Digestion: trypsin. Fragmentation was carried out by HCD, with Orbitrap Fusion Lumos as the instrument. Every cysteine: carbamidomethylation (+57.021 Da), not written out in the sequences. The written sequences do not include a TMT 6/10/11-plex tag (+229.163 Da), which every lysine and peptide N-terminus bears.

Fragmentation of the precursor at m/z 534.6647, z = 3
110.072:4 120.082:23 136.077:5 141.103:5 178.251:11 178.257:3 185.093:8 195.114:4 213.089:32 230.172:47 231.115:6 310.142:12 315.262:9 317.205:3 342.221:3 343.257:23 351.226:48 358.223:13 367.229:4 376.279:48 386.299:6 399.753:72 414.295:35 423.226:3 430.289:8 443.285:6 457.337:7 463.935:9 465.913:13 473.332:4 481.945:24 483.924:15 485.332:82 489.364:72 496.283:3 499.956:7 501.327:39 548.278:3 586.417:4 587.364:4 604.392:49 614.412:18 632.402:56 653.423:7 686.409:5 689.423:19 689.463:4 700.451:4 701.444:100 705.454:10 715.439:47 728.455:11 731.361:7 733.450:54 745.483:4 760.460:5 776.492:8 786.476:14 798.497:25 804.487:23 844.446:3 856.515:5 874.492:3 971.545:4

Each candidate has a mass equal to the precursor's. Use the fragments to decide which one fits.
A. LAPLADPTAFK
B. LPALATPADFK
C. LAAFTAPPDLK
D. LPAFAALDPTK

LAAFTAPPDLK, choice C.

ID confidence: confident
Fragment ions: F immonium = 120.082 | int. PD-CO = 185.093 | int. PP = 195.114 | int. PD = 213.089 | tag ion = 230.172 | int. PPD = 310.142 | a1 = 315.262 | y4-H2O 2+ = 342.221 | b1 = 343.257 | y4 2+ = 351.226 | y1 = 376.279 | a2 = 386.299 | y5 2+ = 399.753 | b2 = 414.295 | int. PPDL = 423.226 | a3 = 457.337 | b3 = 485.332 | y2 = 489.364 | y3-NH3 = 587.364 | y3 = 604.392 | b4 = 632.402 | y4 = 701.444 | a5 = 705.454 | b5-H2O = 715.439 | b5 = 733.450 | a6 = 776.492 | b6-H2O = 786.476 | y5 = 798.497 | b6 = 804.487